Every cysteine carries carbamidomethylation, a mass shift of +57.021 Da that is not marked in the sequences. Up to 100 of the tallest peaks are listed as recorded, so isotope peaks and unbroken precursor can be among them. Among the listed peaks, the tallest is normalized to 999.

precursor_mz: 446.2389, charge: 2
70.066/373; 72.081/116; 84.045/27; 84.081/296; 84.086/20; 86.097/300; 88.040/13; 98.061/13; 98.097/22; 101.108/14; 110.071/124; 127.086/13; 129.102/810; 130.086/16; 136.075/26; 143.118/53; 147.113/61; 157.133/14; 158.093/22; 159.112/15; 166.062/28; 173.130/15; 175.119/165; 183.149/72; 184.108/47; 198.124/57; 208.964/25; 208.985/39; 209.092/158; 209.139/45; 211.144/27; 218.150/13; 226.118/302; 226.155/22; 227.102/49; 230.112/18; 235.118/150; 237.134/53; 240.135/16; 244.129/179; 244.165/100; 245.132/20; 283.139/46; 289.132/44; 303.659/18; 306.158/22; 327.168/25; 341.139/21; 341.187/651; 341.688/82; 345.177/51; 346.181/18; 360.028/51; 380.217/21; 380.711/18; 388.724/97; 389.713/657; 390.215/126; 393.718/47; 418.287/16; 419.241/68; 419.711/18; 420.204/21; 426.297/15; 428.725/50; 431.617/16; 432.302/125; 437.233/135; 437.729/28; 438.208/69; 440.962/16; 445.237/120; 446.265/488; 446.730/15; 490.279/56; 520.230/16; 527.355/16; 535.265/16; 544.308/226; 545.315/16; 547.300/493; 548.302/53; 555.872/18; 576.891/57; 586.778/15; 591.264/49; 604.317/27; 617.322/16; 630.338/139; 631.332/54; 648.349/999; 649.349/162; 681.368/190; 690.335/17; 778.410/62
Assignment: DKTGALMR (prob. 99%)
Modified residues: none
Error: -1.3 ppm
Bonds covered: 7 of 7
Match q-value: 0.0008
Order not shown by the fragments: none
Peak assignments: y1 = 175.12 | y2 = 306.16 | y3 = 419.24 | y4 = 490.28 | y5 = 547.30 | y6 = 648.35 | y7++ = 388.72 | b2 = 244.13 | b3 = 345.18 | y1-NH3 = 158.09 | y2-NH3 = 289.13 | y6-H2O = 630.34 | y7-NH3++ = 380.22 | b2-H2O = 226.12 | b2-NH3 = 227.10 | b3-H2O = 327.17 | a1 = 88.04 | prec-H2O++ = 437.23 | prec-NH3++ = 437.73 | int(TGA) = 230.11 | immonium K-NH3 = 84.08 | immonium L/I = 86.10 | immonium K = 101.11 | b2 isotope = 245.13 | b3 isotope = 346.18 | y5 isotope = 548.30 | y6 isotope = 649.35

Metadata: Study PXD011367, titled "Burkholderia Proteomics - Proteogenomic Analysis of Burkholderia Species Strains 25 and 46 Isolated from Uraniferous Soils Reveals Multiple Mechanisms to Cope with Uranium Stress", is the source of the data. The analysed material came from Burkholderia sp. H5.7(2011). Experimental condition: strain: SRS-46; genome: SAMN08567954; material: cells; treatment: untreated (no uranium); dose: 0 µM uranium; time: 1 day; medium: 4 M medium with 0.04% yeast extract. Proteolytic enzyme: trypsin. Which instrument? Q Exactive.